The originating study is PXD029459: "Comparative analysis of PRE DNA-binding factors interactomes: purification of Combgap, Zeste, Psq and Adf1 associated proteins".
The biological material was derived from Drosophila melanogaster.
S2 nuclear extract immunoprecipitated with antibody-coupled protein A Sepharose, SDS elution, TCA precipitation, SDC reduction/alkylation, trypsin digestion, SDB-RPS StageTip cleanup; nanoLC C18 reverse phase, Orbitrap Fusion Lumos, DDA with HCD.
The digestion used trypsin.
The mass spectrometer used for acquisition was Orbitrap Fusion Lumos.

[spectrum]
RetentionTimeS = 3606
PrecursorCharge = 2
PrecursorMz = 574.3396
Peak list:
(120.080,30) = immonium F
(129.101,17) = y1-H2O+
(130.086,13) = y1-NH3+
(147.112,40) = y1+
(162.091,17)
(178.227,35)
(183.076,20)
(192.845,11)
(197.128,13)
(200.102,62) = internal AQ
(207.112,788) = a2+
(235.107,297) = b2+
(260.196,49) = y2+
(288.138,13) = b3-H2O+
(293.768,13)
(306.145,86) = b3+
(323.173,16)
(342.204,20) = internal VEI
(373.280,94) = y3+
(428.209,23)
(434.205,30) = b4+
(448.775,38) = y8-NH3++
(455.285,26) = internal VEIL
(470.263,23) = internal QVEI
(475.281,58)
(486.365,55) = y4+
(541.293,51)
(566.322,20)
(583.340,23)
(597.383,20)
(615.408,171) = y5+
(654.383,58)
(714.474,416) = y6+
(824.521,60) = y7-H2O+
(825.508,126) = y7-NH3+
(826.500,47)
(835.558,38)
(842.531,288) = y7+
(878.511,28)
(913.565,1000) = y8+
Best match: SFAQVEILLK, 99%
PTMs: none; Molecular formula: C54H90N12O15; Calculated mass: 1146.6649 Da; Precursor mass error: -0.2 ppm; Bonds covered: 8 of 9; Order taken from the database: S1-F2